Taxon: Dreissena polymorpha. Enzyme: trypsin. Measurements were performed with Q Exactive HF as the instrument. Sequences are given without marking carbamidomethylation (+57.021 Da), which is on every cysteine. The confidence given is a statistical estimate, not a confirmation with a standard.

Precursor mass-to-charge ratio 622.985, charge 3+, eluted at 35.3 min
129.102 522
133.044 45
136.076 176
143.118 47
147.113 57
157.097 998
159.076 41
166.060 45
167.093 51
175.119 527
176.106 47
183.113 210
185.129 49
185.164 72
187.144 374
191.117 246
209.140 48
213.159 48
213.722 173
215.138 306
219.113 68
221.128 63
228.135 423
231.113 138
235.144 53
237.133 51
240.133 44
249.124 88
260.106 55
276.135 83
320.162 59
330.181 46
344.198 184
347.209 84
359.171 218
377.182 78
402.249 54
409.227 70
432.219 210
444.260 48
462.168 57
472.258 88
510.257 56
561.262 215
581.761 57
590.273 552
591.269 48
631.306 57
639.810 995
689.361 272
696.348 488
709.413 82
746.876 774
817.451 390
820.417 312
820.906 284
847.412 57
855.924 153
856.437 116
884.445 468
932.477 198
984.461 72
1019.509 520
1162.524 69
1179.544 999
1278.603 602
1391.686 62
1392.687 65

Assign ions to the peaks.
129.10 -> a2, 133.04 -> immonium C(cam), 157.10 -> b2, 175.12 -> y1, 185.16 -> int. IV-CO, 187.14 -> int. TI-CO, 191.12 -> int. AF-CO, 213.16 -> int. IV, 215.14 -> int. TI, 219.11 -> int. AF, 221.13 -> int. FT-CO, 228.14 -> b3, 231.11 -> int. FT-H2O, 249.12 -> int. FT, 260.11 -> int. VC, 276.14 -> int. GAF, 320.16 -> int. AFT, 377.18 -> int. GAFT, 409.23 -> y6²⁺, 432.22 -> y3, 462.17 -> int. VCSD, 510.26 -> y8²⁺, 561.26 -> y4, 581.76 -> y9-NH3²⁺, 590.27 -> y9²⁺, 631.31 -> y10-NH3²⁺, 639.81 -> y10²⁺, 689.36 -> y5, 696.35 -> y11²⁺, 746.88 -> y12²⁺, 817.45 -> y6, 820.42 -> y13²⁺, 847.41 -> y14-NH3²⁺, 855.92 -> y14²⁺, 884.45 -> y15²⁺, 932.48 -> y7, 1019.51 -> y8, 1162.52 -> y9-NH3, 1179.54 -> y9, 1278.60 -> y10, 1391.69 -> y11, 1392.69 -> y11+i

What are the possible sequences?
VGAFTIVCSDKKEQER, confident

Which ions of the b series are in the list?
b2 and b3.

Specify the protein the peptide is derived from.
Aspartate aminotransferase (DPMN_173417, A0A9D4E5F0), residues 288 to 303.

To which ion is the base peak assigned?
That's y9 at m/z 1179.544, in other words the last 9 residues (CSDKKEQER), charge 1+.

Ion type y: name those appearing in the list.
y1, y3, y4, y5, y6, y7, y8, y9, y10, y11, y12, y13, y14 and y15.